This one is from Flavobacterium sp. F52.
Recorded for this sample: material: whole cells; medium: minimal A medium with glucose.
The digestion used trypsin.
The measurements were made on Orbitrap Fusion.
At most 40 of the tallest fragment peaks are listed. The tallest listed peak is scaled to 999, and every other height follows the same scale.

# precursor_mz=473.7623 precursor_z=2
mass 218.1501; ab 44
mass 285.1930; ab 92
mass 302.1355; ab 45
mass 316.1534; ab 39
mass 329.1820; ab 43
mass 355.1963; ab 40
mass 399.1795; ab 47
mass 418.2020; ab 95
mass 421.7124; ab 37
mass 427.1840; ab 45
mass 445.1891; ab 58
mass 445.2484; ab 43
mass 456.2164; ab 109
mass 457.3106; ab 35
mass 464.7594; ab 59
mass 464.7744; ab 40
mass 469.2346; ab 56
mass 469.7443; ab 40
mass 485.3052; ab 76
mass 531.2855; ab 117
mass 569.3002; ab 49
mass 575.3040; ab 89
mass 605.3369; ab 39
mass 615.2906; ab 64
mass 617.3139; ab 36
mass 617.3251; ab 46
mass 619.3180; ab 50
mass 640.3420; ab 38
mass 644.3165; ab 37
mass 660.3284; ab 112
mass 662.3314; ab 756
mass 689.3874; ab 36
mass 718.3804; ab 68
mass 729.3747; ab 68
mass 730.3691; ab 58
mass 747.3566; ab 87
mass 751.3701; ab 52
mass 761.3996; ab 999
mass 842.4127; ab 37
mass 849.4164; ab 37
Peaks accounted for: 218.1501 [y2]; 285.1930 [b3]; 302.1355 [internal-VSD]; 329.1820 [y3-18]; 355.1963 [b4-17]; 445.1891 [internal-SDLE]; 445.2484 [y8^2+]; 464.7594 [precursor-18^2+]; 469.2346 [b5-18]; 575.3040 [y5]; 644.3165 [y6-18]; 662.3314 [y6]; 729.3747 [b7]; 761.3996 [y7]
Proposed peptide: GKVSDLEAK [confident, 99%]
Monoisotopic mass: 945.5131 Da
Precursor mass error: -3.2 ppm
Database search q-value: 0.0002
Observed mass: 945.510 Da
Order taken from the database: D5-E7, A8-K9